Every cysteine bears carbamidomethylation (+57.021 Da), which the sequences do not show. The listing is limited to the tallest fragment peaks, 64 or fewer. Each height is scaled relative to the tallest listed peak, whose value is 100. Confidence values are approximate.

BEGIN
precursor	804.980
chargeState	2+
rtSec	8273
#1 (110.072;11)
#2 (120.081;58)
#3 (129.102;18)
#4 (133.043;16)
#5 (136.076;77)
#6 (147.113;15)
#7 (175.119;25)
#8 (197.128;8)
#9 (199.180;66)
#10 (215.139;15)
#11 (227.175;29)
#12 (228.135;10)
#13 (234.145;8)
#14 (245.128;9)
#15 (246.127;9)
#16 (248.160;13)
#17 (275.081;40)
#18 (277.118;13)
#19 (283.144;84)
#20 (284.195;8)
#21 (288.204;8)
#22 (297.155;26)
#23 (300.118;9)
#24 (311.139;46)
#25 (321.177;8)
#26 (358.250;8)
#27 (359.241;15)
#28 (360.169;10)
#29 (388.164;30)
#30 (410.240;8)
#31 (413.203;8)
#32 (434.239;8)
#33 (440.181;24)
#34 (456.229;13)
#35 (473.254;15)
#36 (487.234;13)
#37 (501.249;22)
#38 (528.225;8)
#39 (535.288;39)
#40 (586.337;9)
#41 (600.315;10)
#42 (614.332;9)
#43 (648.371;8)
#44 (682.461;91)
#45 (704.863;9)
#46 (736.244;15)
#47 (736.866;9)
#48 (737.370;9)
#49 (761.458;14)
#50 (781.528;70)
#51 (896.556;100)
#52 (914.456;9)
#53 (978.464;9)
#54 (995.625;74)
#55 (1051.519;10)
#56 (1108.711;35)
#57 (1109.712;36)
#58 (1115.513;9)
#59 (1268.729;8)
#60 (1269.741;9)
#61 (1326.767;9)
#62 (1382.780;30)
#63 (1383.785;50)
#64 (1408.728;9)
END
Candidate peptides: {"LLGGCLVDVPLLALR": "high, 99%"}
PTMs: only the fixed ones
Molecular formula: C73H129N19O19S
Theoretical neutral mass: 1607.9433 Da
Explained intensity: 54%
Bond coverage: 11 of 14
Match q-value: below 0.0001
Source protein: Transmembrane protein 121B (Tmem121b, Q99MX7)
Position in protein: 466-480
Taxon: Mus musculus
Neutral mass: 1607.945 Da
Order not fixed by the main ion series: P10-L12
Peaks accounted for: [(896.56, "y8"), (682.46, "y6"), (995.63, "y9"), (781.53, "y7"), (199.18, "a2"), (1383.79, "y13 iso1"), (275.08, "internal GGC"), (1109.71, "y10 iso1"), (1108.71, "y10"), (1382.78, "y13"), (388.16, "internal LGGC"), (227.18, "b2"), (175.12, "y1"), (501.25, "b5"), (133.04, "immonium C(cam)"), (473.25, "a5"), (359.24, "y3"), (228.14, "internal LGG"), (586.34, "a6"), (614.33, "b6"), (1269.74, "y11 iso1"), (1268.73, "y11"), (288.20, "y2"), (284.20, "b3")]
Looks chimeric with: YFEITSEAPFLHYLSM(ox)FSSK (3+, m/z 805.05): y1 147.11, y2 234.15, b2 311.14, y3 321.18, b3 440.18, y8 978.46, y9 1115.51

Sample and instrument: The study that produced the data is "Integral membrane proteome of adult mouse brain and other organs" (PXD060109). Derived from Mus musculus. The digesting enzyme was trypsin.